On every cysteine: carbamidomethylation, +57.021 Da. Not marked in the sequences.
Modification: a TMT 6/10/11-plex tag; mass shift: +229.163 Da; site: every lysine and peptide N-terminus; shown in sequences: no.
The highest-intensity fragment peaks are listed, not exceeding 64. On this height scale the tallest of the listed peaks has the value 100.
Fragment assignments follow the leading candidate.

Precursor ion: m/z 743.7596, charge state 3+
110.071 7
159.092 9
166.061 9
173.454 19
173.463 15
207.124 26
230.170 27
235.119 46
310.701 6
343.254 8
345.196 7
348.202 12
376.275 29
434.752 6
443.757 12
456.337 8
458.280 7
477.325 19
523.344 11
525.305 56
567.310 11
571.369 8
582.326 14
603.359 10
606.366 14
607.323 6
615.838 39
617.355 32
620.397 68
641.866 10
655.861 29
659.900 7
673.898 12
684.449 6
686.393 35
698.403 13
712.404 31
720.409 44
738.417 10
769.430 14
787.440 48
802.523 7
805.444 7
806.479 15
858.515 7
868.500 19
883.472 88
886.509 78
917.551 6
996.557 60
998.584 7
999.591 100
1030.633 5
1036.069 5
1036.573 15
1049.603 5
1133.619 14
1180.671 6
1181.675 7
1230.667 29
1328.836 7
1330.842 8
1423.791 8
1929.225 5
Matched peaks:
376.28 → y1 +K
477.33 → y2 +T
606.37 → y3 +E
720.41 → y4 +N
883.47 → y5 +Y
996.56 → y6 +L
1133.62 → y7 +H
567.31 → y7++
1230.67 → y8 +P
615.84 → y8++
345.20 → b1 +D
458.28 → b2 +L
571.37 → b3 +L
686.39 → b4 +D
787.44 → b5 +T
886.51 → b6 +V
999.59 → b7 +L
617.36 → b9++ +PH
673.90 → b10++ +L
607.32 → y8-NH3++
769.43 → b5-H2O
868.50 → b6-H2O
858.52 → a6
207.12 → internal PH-CO
235.12 → internal PH
348.20 → internal LPH
110.07 → Imm-H
230.17 → tag ion
Proposed peptide: DLLDTVLPHLYNETK [99%]
Error: +5.0 ppm
Backbone bonds with an ion: 14 of 14
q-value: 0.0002
Neutral mass: 2228.257 Da
Likely co-fragmented peptide: LLIDEAILK, charge 2, m/z 743.49; its peaks: b2 456.34, b4 684.45, y5 802.52, y6 917.55, y7 1030.63

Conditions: The sample originates from Homo sapiens. Sample conditions: material: sperm from semen; clinical group: normal. Digested with trypsin. The spectra come from Orbitrap Fusion, and fragmentation was by HCD.